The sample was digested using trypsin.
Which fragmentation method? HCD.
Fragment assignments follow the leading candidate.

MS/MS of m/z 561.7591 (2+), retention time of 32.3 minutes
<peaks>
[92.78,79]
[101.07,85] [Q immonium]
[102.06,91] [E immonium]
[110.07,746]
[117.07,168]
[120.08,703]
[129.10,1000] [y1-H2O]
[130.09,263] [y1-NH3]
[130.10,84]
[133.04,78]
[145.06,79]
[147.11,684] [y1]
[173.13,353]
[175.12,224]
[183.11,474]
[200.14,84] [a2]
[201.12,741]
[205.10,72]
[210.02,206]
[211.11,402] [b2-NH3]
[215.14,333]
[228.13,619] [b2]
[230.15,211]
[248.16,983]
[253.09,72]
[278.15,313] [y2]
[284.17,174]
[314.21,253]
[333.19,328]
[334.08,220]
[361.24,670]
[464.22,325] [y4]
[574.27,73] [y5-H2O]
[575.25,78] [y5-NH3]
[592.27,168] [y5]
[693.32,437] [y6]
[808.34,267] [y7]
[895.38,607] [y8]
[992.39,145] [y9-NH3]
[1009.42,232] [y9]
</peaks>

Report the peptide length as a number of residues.
Residues: 10.

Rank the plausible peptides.
LNSN[+0.9840]TQGEMK (99%)

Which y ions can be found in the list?
y1, y2, y4, y5, y6, y7, y8 and y9.

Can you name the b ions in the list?
b2.